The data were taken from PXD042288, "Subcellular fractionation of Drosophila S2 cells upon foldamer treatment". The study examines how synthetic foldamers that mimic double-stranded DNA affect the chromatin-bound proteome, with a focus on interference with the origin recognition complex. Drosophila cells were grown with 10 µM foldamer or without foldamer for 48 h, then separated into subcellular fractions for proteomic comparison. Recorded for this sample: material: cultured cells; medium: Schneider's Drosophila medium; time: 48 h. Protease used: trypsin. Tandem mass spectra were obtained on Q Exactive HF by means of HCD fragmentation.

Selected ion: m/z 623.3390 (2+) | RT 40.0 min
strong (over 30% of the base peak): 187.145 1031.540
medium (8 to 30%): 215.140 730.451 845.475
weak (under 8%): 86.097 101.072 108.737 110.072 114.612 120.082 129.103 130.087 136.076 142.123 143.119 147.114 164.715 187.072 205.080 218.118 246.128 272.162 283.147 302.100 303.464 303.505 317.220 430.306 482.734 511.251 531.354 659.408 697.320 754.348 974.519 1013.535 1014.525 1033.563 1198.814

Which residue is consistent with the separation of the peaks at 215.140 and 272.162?
For a gap of 57.022, the match is glycine (G), with residue mass 57.021.

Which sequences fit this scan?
{"TIGEDAQTIGIK": "99%"}

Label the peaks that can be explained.
187.15 a2
1031.54 y10
845.48 y8
215.14 b2
730.45 y7
86.10 immonium L/I
317.22 y3
101.07 immonium Q
974.52 y9
1013.54 y10-H2O
531.35 y5
147.11 y1
272.16 b3
659.41 y6
430.31 y4
129.10 y1-H2O
1014.53 y10-NH3
130.09 y1-NH3
697.32 b7-H2O
187.07 GE internal
302.10 GED internal

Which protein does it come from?
Hypoxia up-regulated protein 1 (Grp170, O46067), residues 67 to 78 (other genes whose proteins hold it: 1).

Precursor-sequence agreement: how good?
By calculation the m/z is 623.3379, which means an error of +1.8 ppm.